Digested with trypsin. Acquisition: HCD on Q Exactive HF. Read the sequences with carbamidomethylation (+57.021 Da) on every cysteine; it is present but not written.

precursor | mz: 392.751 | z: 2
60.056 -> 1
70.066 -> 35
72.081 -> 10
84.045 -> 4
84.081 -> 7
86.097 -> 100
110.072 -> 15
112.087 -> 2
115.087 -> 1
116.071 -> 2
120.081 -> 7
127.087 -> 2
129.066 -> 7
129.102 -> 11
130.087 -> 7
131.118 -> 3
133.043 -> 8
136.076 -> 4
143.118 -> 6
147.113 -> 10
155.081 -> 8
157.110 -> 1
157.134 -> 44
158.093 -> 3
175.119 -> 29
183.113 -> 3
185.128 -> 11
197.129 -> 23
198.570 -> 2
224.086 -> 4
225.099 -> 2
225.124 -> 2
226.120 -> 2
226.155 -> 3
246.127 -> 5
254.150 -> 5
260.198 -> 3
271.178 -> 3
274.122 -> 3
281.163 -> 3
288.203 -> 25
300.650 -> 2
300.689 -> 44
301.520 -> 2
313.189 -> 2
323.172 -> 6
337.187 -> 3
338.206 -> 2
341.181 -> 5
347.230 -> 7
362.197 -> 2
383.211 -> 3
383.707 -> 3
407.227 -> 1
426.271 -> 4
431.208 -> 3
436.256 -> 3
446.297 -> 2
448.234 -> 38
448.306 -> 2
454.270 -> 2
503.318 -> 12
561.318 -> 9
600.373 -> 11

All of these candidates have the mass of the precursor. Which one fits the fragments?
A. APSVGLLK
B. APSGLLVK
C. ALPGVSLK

The answer is ALPGVSLK, option C. Ion matches (b and y): 2 for A, 1 for B and 8 for C.

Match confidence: 0.99
What each peak is: 70.066 = Imm-P; 72.081 = Imm-V; 84.081 = Imm-K-NH3; 86.097 = Imm-L/I; 127.087 = int(PG-CO); 129.102 = y1-H2O+; 130.087 = y1-NH3+; 147.113 = y1+; 155.081 = int(PG); 157.134 = a2+; 185.128 = b2+; 254.150 = int(PGV); 260.198 = y2+; 300.689 = y6++; 341.181 = int(PGVS); 347.230 = y3+; 446.297 = y4+; 454.270 = int(PGVSL); 503.318 = y5+; 600.373 = y6+